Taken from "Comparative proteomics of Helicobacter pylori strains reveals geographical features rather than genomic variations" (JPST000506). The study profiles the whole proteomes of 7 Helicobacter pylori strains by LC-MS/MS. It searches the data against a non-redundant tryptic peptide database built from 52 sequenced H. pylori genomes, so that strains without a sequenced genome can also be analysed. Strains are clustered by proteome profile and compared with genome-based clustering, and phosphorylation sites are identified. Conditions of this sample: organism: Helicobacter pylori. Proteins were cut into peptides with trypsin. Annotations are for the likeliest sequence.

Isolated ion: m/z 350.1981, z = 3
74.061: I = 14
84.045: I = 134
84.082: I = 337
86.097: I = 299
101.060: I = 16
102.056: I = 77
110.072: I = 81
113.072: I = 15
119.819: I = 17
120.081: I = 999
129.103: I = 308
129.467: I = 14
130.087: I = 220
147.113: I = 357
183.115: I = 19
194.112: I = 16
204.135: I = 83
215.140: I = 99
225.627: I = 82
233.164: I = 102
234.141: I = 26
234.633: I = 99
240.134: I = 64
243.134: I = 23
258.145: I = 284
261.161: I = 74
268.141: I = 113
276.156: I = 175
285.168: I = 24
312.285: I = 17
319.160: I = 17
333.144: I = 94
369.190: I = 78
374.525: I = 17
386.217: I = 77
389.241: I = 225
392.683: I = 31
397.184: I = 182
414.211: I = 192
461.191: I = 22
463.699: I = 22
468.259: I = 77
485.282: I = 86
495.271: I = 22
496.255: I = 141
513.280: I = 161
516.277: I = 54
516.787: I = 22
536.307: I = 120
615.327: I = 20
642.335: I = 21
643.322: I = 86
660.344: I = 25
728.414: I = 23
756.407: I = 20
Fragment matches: 74.061: y1^2+; 84.045: imm(E-18); 84.082: imm(K-17); 86.097: imm(L/I); 102.056: imm(E); 120.081: imm(F); 129.103: y1-18; 130.087: y1-17; 147.113: y1; 215.140: int LE-28; 233.164: int FL-28; 243.134: int LE; 258.145: y2-18; 261.161: int FL; 268.141: b2-17; 276.156: y2; 285.168: b2; 386.217: a3; 389.241: y3; 397.184: b3-17; 414.211: b3; 485.282: a4; 495.271: b4-18; 496.255: b4-17; 513.280: b4; 536.307: y4; 642.335: b5-18; 643.322: b5-17; 660.344: b5; 756.407: b6-17
Best hit: QREVFLEK
ID confidence: 0.99
PTMs: none
Chemical formula: C47H77N13O14
Calculated monoisotopic mass: 1047.5713 Da
Bond coverage: 6 of 7
Observed mass: 1047.572 Da
Order taken from the database: Q1-R2